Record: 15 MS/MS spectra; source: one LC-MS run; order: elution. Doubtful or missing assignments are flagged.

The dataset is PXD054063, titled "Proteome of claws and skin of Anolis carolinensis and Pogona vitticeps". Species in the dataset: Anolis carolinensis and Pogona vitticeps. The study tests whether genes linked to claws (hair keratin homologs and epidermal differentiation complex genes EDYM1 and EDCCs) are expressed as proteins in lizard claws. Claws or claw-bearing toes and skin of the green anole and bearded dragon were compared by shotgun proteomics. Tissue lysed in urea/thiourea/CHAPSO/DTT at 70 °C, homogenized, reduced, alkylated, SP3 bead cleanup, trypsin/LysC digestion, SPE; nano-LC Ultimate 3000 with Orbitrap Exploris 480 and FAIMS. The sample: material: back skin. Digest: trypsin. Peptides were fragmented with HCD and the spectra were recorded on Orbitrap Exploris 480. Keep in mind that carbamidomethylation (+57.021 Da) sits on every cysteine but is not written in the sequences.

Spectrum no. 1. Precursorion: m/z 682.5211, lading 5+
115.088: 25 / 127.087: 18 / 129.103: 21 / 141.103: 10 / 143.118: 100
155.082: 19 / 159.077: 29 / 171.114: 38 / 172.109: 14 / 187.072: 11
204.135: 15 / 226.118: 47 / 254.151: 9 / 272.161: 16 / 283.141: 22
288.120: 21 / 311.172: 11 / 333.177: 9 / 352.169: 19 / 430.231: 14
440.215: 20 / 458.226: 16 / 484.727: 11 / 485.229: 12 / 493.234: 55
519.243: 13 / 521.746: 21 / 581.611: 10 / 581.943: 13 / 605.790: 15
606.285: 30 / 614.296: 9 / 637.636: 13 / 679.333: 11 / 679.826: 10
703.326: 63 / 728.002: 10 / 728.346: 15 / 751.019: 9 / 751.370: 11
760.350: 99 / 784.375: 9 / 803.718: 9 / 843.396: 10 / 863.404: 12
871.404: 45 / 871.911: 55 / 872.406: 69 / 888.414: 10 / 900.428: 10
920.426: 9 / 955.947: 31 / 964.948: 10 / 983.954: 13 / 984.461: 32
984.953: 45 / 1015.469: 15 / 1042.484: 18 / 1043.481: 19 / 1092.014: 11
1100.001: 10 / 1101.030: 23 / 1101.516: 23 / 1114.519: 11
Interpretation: no peptide assigned

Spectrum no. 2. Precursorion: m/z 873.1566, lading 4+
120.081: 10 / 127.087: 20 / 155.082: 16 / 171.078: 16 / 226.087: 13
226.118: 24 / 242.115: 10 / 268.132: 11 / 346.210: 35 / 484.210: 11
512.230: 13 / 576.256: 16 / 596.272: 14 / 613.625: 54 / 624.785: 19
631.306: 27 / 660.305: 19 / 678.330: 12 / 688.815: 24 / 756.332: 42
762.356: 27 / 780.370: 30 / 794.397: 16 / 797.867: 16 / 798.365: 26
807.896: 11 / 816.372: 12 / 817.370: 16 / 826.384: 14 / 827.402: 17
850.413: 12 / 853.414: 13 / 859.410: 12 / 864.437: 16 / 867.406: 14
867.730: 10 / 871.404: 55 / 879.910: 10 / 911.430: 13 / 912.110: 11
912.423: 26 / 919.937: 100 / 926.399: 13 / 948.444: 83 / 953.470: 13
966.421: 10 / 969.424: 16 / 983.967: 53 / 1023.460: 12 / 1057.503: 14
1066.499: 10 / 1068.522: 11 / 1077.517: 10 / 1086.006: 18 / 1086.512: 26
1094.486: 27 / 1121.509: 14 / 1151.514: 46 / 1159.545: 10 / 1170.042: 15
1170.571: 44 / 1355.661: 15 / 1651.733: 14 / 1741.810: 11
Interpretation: GAP(ox)GDRGEP(ox)GPAGPAGFAGPP(ox)GTDGQPGAKGEP(ox)GDAGAK
P(correct): 35%
Lower-ranked matches: none in contention
What each peak is: [(919.94, "y20++"), (948.44, "y21++"), (871.40, "y19++"), (613.63, "y20+++"), (983.97, "y22++"), (1151.51, "b13"), (1170.57, "y13"), (756.33, "b8"), (346.21, "y4"), (780.37, "y26+++"), (762.36, "b17++"), (1094.49, "b12"), (631.31, "y7"), (1086.51, "y24++ isotope"), (798.37, "b18++ isotope"), (688.82, "b16++"), (226.12, "int QP"), (127.09, "int GP-CO"), (624.79, "b14++"), (660.31, "b15++"), (1086.01, "y24++"), (817.37, "y9"), (171.08, "int P(ox)G"), (797.87, "b18++"), (576.26, "b13++"), (155.08, "int GP"), (1170.04, "y26++"), (1355.66, "y15"), (1057.50, "y23++"), (826.38, "b19++"), (1121.51, "y25++"), (1651.73, "b19"), (926.40, "b10"), (911.43, "y20-NH3++"), (512.23, "b11++"), (678.33, "y15++"), (1023.46, "b11"), (268.13, "int P(ox)GP"), (912.11, "y31+++"), (1741.81, "y19"), (120.08, "imm(F)"), (1066.50, "a12"), (242.12, "b3")]

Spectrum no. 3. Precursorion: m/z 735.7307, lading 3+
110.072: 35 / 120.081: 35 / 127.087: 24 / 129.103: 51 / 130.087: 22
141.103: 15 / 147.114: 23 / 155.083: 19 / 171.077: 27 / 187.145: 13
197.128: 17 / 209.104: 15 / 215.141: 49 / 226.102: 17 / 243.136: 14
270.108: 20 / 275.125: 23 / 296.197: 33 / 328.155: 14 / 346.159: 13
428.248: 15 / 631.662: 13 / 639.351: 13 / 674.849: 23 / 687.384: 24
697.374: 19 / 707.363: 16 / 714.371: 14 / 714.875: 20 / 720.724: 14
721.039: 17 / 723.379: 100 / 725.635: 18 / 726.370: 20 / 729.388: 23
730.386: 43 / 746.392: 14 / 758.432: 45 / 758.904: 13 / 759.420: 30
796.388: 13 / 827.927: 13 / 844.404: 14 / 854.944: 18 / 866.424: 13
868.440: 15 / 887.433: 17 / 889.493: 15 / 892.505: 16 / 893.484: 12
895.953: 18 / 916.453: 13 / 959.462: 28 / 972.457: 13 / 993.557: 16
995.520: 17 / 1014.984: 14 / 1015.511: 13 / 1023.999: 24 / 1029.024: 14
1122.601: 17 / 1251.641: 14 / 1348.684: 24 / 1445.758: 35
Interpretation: LTVVHHAPPEETTLRPMFK as its M+2 isotope
P(correct): 99%
Lower-ranked matches: none in contention
Elemental formula: C100H159N27O27S
What each peak is: [(723.38, "y12++"), (129.10, "y1-H2O"), (215.14, "b2"), (758.43, "b7"), (120.08, "imm(F)"), (1445.76, "y12"), (110.07, "imm(H)"), (296.20, "b3-H2O"), (1348.68, "y11"), (687.38, "b6"), (275.13, "int HH"), (729.39, "prec-NH3+++"), (147.11, "y1"), (674.85, "y11++"), (130.09, "y1-NH3"), (714.88, "y12-NH3++"), (895.95, "y15++"), (197.13, "b2-H2O"), (1122.60, "y9"), (887.43, "y15-NH3++"), (993.56, "y8"), (892.51, "y7"), (209.10, "int HA"), (428.25, "b8++"), (1029.02, "b18++"), (1251.64, "y10"), (714.37, "y12-H2O++"), (187.15, "a2"), (758.90, "y13++")]

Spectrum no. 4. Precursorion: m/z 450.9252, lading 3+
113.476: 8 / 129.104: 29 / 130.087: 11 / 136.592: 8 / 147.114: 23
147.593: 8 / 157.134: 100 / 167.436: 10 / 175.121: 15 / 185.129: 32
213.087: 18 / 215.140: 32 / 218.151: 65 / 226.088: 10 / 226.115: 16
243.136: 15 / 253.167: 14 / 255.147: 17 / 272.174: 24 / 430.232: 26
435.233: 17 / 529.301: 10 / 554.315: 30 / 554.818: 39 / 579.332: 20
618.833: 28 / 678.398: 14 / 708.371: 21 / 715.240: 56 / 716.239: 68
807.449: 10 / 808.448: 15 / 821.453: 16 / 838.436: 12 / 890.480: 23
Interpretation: LEIRPPDVPDAK as its M+1 isotope
P(correct): 99%
Lower-ranked matches: none in contention
Elemental formula: C60H100N16O19 | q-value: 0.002
What each peak is: [(218.15, "y2"), (554.82, "y10++ isotope"), (215.14, "a2"), (554.32, "y10++"), (129.10, "y1-H2O"), (618.83, "y11++"), (430.23, "y4"), (147.11, "y1"), (821.45, "b7"), (243.14, "b2"), (838.44, "y8"), (130.09, "y1-NH3"), (529.30, "y5")]

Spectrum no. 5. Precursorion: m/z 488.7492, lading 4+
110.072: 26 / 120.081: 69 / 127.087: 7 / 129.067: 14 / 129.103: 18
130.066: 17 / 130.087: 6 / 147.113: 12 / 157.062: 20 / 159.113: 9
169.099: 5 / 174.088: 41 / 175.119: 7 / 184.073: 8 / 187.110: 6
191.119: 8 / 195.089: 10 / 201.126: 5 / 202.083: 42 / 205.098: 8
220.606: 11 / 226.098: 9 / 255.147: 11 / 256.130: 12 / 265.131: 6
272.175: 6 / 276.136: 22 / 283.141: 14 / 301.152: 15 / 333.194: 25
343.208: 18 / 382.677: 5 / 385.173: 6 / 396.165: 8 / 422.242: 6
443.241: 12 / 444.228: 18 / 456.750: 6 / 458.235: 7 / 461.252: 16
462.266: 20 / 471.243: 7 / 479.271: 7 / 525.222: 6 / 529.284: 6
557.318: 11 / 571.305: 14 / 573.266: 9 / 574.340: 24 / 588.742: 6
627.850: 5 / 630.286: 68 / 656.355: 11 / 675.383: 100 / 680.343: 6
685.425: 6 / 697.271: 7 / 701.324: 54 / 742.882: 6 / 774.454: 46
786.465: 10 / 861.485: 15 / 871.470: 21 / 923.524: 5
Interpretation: HGSWGNGLSMHTKPWVR as its M+2 isotope
P(correct): 75%
Lower-ranked matches: HGSWGN(deam)GLSMHTKPWVR as its M+1 isotope, 20%
A deamidated peptide is hard to tell from a heavier isotope of the unmodified one.
What each peak is (top candidate): [(110.07, "imm(H)"), (462.27, "y7++"), (343.21, "y5++"), (571.31, "y9++"), (443.24, "y3-NH3"), (656.36, "y11++"), (557.32, "y4"), (786.47, "y6"), (195.09, "b2"), (175.12, "y1"), (685.43, "y5"), (525.22, "b5"), (627.85, "y10++"), (923.52, "y7")]

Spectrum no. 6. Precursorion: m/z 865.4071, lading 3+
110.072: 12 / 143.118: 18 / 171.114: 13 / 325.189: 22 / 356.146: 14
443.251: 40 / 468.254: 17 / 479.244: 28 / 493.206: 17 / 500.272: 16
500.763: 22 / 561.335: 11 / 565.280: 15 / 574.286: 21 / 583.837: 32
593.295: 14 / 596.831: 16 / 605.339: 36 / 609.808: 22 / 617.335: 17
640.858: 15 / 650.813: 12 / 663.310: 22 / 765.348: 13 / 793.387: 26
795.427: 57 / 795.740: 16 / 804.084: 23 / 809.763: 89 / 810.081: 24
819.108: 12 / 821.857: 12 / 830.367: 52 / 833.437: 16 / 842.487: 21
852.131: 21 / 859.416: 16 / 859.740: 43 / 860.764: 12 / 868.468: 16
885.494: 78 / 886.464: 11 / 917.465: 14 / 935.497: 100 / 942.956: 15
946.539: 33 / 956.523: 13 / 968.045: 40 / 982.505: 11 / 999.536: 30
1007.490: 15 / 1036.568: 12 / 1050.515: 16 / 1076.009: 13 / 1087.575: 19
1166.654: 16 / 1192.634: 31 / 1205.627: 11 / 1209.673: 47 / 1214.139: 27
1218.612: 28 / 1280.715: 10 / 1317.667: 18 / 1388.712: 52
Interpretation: TDLNHENLKGGDDLDPNYVLSSR, carrying a sodium ion in place of a proton (+21.982 Da) at an undetermined site
P(correct): 40%
Lower-ranked matches: none in contention
What each peak is: [(935.50, "y8"), (830.37, "b15++"), (859.74, "prec-NH3+++"), (793.39, "y21+++"), (468.25, "y8++"), (1050.52, "y9"), (859.42, "prec-H2O+++"), (1007.49, "y18++"), (942.96, "y17++"), (1076.01, "y19++"), (765.35, "y14++"), (821.86, "b15-NH3++"), (110.07, "imm(H)"), (650.81, "y11++"), (561.34, "y5")]

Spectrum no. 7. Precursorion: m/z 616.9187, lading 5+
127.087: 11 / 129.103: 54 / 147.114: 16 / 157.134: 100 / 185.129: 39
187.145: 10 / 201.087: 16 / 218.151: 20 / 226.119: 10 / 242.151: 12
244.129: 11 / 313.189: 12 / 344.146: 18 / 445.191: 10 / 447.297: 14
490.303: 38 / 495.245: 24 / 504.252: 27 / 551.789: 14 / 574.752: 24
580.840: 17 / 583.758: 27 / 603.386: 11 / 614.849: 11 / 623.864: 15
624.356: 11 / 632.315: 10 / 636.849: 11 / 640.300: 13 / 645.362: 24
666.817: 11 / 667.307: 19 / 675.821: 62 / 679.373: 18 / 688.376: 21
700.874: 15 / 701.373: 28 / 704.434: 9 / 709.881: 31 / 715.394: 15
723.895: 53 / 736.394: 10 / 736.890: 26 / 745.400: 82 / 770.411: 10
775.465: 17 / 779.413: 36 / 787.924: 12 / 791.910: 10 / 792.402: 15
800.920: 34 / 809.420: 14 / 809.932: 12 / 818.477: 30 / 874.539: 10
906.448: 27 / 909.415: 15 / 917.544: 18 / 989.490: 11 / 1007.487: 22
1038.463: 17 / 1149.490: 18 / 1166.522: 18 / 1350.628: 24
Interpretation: ALQEAHQQTLDDLQAEEDKVNTLTK(carb)AK
P(correct): 85%
Lower-ranked matches: none in contention
Elemental formula: C129H214N38O49 | Error: +4.8 ppm | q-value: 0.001
What each peak is: [(157.13, "a2"), (745.40, "y13++"), (675.82, "b12++"), (129.10, "y1-H2O"), (185.13, "b2"), (490.30, "y4"), (800.92, "y14-NH3++"), (709.88, "y12++"), (818.48, "y7"), (701.37, "y12-NH3++"), (504.25, "b9++"), (906.45, "b8"), (736.89, "y13-NH3++"), (495.25, "b9-H2O++"), (645.36, "y11++"), (1350.63, "b12"), (1007.49, "b9"), (218.15, "y2"), (667.31, "b12-NH3++"), (344.15, "int LDD"), (917.54, "y8"), (580.84, "y10++"), (147.11, "y1"), (201.09, "int EA"), (700.87, "y12-H2O++"), (551.79, "b10-H2O++"), (313.19, "b3"), (242.15, "int LQ"), (666.82, "b12-H2O++"), (636.85, "y11-NH3++"), (244.13, "int DK"), (603.39, "y5"), (989.49, "b9-H2O"), (736.39, "y13-H2O++"), (632.32, "b6-H2O"), (704.43, "y6")]

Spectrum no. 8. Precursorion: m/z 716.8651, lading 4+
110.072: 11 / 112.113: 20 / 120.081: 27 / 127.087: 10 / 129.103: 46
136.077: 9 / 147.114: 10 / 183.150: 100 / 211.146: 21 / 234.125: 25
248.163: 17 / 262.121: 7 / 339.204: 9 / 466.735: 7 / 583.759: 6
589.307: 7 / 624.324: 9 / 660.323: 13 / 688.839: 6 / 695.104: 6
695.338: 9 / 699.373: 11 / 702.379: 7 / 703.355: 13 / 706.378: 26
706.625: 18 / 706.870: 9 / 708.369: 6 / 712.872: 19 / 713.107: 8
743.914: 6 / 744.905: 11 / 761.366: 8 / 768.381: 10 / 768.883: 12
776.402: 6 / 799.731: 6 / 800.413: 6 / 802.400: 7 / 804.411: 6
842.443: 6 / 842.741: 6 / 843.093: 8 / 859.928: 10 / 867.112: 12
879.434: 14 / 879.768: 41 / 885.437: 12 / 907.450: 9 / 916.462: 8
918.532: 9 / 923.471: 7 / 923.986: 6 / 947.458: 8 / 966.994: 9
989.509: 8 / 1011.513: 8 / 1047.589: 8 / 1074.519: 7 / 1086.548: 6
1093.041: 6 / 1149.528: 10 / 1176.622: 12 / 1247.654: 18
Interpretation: (+26)-ALQEAHQQTLDDLQAEEDKVNTLTK
P(correct): 80%
Lower-ranked matches: none in contention
What each peak is: [(183.15, "a2"), (129.10, "y1-H2O"), (211.15, "b2"), (1247.65, "y11"), (248.16, "y2"), (885.44, "y23+++"), (1176.62, "y10"), (110.07, "imm(H)"), (744.91, "y13++"), (147.11, "y1"), (859.93, "y15++"), (966.99, "y17++"), (918.53, "y8"), (907.45, "y16-H2O++"), (339.20, "b3"), (624.32, "y11++"), (916.46, "y16++"), (802.40, "y14++"), (466.74, "b8++"), (1086.55, "y19-NH3++"), (804.41, "b7"), (842.74, "y22+++"), (799.73, "y21+++")]

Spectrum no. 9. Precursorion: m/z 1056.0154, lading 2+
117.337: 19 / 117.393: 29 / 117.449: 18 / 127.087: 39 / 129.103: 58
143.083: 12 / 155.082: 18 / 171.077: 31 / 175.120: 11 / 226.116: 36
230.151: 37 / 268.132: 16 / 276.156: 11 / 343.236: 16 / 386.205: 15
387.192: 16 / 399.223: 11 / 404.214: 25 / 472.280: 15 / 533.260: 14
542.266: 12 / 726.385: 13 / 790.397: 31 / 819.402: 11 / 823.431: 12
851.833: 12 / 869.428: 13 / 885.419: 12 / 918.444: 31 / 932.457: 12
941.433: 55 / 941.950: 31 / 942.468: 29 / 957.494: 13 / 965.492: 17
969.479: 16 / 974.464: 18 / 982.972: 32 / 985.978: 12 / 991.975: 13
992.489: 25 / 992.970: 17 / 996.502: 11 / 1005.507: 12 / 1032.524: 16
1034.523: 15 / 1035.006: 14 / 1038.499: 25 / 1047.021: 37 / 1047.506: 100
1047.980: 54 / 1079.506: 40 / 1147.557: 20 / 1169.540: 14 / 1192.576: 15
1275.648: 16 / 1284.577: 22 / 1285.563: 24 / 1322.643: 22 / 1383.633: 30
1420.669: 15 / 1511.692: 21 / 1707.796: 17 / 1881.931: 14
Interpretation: TKLEQQVDDLEGSLEQEK and a sodium ion in place of a proton (+21.982 Da), position not fixed by the fragments
P(correct): 90%
Lower-ranked matches: none in contention
What each peak is: [(1047.51, "prec-NH3++"), (129.10, "y1-H2O"), (941.43, "y16++"), (1079.51, "b9"), (230.15, "b2"), (1047.02, "prec-H2O++"), (982.97, "b17++"), (918.44, "b16++"), (790.40, "y7"), (1383.63, "y12"), (404.21, "y3"), (1284.58, "y11"), (1511.69, "y13"), (1147.56, "y10"), (1707.80, "b15"), (1032.52, "y9"), (343.24, "b3"), (387.19, "y3-NH3"), (1192.58, "b10"), (386.21, "y3-H2O"), (472.28, "b4"), (533.26, "y4"), (276.16, "y2")]

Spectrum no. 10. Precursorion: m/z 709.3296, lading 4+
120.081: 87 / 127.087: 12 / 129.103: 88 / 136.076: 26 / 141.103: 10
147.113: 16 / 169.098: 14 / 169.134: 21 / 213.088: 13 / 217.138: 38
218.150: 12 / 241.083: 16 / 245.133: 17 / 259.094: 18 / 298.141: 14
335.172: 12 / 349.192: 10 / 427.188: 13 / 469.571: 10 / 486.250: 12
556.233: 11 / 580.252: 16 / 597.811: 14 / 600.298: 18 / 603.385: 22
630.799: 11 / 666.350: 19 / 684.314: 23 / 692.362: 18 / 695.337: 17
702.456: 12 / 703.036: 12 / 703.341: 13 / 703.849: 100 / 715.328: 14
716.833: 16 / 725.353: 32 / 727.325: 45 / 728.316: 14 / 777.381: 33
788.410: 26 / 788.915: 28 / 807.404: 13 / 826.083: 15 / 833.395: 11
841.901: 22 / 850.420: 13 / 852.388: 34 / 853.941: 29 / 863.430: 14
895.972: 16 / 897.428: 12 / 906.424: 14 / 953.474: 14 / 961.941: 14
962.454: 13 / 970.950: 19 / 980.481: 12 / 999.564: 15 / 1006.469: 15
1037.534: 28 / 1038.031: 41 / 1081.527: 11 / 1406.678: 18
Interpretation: (carb)-YKMNFPAEEEFPDLTKHNNHMAK
P(correct): 25%
Lower-ranked matches: YK(carb)MNFPAEEEFPDLTKHNNHMAK, 15%
Too few site-determining ions to place the modification firmly.
What each peak is (top candidate): [(129.10, "y1-H2O"), (120.08, "imm(F)"), (727.33, "b5"), (136.08, "imm(Y)"), (600.30, "y5"), (147.11, "y1"), (580.25, "b4"), (298.14, "int PAE"), (961.94, "y16-NH3++"), (962.45, "y8-NH3"), (486.25, "y4"), (897.43, "y15-NH3++"), (218.15, "y2"), (335.17, "b2"), (349.19, "y3")]

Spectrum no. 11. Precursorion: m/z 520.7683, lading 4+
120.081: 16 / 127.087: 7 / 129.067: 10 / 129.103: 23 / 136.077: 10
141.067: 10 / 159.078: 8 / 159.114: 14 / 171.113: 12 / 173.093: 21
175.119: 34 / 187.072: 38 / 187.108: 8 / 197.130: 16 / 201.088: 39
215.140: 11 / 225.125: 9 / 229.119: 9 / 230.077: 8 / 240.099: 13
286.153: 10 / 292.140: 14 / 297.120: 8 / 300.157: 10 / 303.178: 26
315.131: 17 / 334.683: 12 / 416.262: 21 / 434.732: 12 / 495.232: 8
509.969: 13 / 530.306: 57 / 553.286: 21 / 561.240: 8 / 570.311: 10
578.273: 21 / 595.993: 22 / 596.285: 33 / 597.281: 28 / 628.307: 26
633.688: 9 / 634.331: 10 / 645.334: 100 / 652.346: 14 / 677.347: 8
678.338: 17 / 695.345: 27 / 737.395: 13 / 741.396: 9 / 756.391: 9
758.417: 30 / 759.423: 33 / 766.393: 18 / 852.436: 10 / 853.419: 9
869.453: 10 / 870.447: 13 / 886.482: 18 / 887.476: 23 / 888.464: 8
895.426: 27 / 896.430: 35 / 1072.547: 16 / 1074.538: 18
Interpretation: K(carb)HADTVAELGEQIDNLQR
P(correct): 70%
Lower-ranked matches: (carb)-KHADTVAELGEQIDNLQR, 15%
Too few site-determining ions to place the modification firmly.
What each peak is (top candidate): [(645.33, "y5"), (530.31, "y4"), (201.09, "int AE"), (187.07, "int AD"), (175.12, "y1"), (596.29, "b5"), (758.42, "y6"), (695.35, "b6"), (895.43, "b8"), (303.18, "y2"), (628.31, "y5-NH3"), (416.26, "y3"), (578.27, "b5-H2O"), (173.09, "int AE-CO"), (766.39, "b7"), (886.48, "y7"), (315.13, "int GEQ"), (1072.55, "y9"), (292.14, "b2-NH3"), (434.73, "y7-H2O++"), (171.11, "int VA"), (300.16, "int VAE"), (286.15, "y2-NH3"), (869.45, "y7-NH3"), (741.40, "y6-NH3"), (229.12, "int ID"), (159.08, "int AD-CO"), (230.08, "int DN"), (297.12, "int GEQ-H2O"), (495.23, "b4")]

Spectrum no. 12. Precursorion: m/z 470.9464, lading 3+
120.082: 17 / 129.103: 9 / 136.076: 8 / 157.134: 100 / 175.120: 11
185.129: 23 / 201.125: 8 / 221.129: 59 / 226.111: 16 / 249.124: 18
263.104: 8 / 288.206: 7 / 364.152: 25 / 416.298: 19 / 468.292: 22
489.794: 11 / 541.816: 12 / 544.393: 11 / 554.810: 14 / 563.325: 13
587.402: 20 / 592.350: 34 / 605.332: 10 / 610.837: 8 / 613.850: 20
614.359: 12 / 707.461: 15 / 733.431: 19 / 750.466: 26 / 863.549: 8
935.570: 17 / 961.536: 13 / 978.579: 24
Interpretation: ALTFDIYK(carb)KLR
P(correct): 85%
Lower-ranked matches: none in contention
Elemental formula: C66H107N17O17 | Error: +10.1 ppm | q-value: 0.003
What each peak is: [(157.13, "a2"), (221.13, "int TF-CO"), (750.47, "y5"), (364.15, "int TFD"), (978.58, "y7"), (185.13, "b2"), (613.85, "y9++"), (587.40, "y4"), (733.43, "y5-NH3"), (416.30, "y3"), (249.12, "int TF"), (120.08, "imm(F)"), (554.81, "y8-NH3++"), (563.33, "y8++"), (175.12, "y1"), (489.79, "y7++"), (605.33, "y9-NH3++"), (136.08, "imm(Y)"), (863.55, "y6"), (263.10, "int FD"), (288.21, "y2")]

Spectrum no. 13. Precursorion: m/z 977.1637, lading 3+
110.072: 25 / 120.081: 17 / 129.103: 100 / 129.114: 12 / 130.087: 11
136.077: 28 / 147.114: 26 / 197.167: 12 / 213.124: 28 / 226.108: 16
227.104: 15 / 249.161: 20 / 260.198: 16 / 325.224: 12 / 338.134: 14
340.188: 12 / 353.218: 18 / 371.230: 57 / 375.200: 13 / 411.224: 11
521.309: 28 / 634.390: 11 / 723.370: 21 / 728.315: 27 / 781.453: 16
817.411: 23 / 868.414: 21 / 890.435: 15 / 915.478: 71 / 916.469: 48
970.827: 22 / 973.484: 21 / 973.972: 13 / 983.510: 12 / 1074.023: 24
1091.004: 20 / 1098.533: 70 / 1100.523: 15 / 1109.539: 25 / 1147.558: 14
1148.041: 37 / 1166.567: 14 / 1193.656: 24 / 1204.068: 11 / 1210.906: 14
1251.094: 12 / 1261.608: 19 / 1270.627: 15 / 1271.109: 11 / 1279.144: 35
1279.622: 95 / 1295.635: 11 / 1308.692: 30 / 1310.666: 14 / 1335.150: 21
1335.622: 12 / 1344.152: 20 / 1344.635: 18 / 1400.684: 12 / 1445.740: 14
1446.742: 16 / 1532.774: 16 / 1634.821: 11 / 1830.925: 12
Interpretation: KIEPELASDDPVTSHDSSTNGLINFIK as its M+2 isotope
P(correct): 99%
Lower-ranked matches: none in contention
Elemental formula: C127H203N33O46
What each peak is: [(129.10, "y1-H2O"), (915.48, "y17++"), (1098.53, "b10"), (371.23, "b3"), (1279.14, "y24++"), (1308.69, "y12"), (521.31, "y4"), (147.11, "y1"), (1109.54, "y21++"), (110.07, "imm(H)"), (1074.02, "y20++"), (1193.66, "y11"), (817.41, "y15++"), (970.83, "prec-NH3+++"), (1335.15, "y25-NH3++"), (723.37, "y13++"), (1091.00, "b21++"), (353.22, "b3-H2O"), (120.08, "imm(F)"), (260.20, "y2"), (1532.77, "y14"), (781.45, "b7"), (1446.74, "y13 isotope"), (1100.52, "y21-H2O++"), (1270.63, "y24-NH3++"), (227.10, "int EP"), (1445.74, "y13"), (1147.56, "b22++"), (340.19, "int IEP"), (983.51, "b9"), (634.39, "y5"), (411.22, "int PELA"), (130.09, "y1-NH3")]

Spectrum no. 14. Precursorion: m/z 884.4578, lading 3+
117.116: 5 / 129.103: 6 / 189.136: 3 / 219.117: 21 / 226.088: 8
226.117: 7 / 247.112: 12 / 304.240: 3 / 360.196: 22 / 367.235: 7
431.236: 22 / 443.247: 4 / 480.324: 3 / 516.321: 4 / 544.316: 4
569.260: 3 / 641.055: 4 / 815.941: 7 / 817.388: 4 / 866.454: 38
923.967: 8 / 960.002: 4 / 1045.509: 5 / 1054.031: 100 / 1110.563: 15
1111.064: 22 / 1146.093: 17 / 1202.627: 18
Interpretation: M(ox)VLALPYDTPVPGYRNNIVNTMR as its M+1 isotope
P(correct): 90%
Lower-ranked matches: none in contention
Elemental formula: C117H188N32O34S2 | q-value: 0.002
What each peak is: [(1054.03, "y18++"), (866.45, "y15++"), (360.20, "b3"), (1111.06, "y19++ isotope"), (431.24, "b4"), (219.12, "a2"), (1202.63, "y21++"), (1146.09, "y20++"), (1110.56, "y19++"), (247.11, "b2"), (923.97, "y16++"), (367.24, "b4-CH4SO"), (815.94, "y14++"), (1045.51, "y18-NH3++"), (516.32, "a5"), (544.32, "b5")]

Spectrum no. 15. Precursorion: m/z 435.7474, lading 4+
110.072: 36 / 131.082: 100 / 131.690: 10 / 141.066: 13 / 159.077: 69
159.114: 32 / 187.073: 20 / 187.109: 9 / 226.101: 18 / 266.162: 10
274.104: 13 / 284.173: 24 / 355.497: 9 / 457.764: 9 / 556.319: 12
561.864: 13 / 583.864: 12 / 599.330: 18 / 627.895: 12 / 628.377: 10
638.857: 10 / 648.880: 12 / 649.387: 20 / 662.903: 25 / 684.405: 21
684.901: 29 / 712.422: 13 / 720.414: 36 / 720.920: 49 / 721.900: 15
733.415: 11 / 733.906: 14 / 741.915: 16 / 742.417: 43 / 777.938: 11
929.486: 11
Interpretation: VSADAMLRALLGSK(carb)HK
P(correct): 35%
Lower-ranked matches: none in contention
What each peak is: [(110.07, "imm(H)"), (159.11, "a2"), (684.90, "y12++ isotope"), (284.17, "y2"), (684.41, "y12++"), (599.33, "y5"), (741.92, "y13++"), (712.42, "y6"), (274.10, "int SAD"), (648.88, "y11++"), (733.42, "y13-NH3++"), (266.16, "y2-H2O"), (187.11, "b2")]